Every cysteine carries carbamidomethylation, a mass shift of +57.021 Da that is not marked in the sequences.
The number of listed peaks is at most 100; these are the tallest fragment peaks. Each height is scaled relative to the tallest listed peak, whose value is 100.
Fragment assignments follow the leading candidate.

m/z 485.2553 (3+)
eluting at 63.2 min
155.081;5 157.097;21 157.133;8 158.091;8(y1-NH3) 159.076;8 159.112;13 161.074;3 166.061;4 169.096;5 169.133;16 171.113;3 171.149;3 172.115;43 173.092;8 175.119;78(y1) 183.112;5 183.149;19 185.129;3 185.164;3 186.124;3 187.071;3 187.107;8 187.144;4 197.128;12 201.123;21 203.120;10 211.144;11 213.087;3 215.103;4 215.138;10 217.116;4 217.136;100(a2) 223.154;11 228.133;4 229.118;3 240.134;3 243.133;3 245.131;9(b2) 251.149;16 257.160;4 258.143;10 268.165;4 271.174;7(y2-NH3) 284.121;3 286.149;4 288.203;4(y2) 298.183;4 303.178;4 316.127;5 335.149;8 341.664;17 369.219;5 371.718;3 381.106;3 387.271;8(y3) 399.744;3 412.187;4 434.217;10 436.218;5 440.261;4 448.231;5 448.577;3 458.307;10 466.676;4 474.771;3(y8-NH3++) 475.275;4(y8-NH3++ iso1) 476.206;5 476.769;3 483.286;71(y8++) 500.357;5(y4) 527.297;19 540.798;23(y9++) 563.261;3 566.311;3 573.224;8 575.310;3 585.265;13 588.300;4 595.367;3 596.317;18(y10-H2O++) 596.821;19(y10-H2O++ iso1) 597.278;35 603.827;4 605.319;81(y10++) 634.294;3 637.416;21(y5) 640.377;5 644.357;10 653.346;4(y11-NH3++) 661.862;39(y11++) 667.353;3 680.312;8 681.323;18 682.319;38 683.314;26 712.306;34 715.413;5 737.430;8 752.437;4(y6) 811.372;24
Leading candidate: MIEDGRDHLVLR
Estimated confidence: 99%
Chemical formula: C61H104N20O19S; Error: -4.6 ppm; Explained intensity: 41%; Bond coverage: 10 of 11; Source protein: Palmitoyl-protein thioesterase ABHD10, mitochondrial (SPO1285, Q5LTX5); Protein positions: 167-178; Taxon: Ruegeria pomeroyi; Observed mass: 1452.744 Da; Residues the ladder does not order: G5-R6
Probable second peptide in the scan: GVVDYMQR, 2+, precursor 484.24. Ions: b2 157.097, y2 303.178, y3 434.217, y4 597.278, y5 712.306, y6 811.372

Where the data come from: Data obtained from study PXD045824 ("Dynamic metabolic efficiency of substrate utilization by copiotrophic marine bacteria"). The study covers Alteromonas macleodii and Ruegeria pomeroyi DSS-3. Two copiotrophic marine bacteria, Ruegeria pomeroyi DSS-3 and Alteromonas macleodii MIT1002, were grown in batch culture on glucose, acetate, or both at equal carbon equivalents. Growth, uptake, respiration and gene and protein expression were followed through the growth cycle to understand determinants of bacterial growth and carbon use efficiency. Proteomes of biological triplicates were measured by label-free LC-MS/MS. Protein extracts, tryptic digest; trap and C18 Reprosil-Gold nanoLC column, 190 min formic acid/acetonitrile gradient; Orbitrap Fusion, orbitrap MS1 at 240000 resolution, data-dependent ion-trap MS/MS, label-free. Recorded for this sample: strain: DSS-3; material: cells; medium: acetate. Cleaved with trypsin. Spectrometer: Orbitrap Fusion.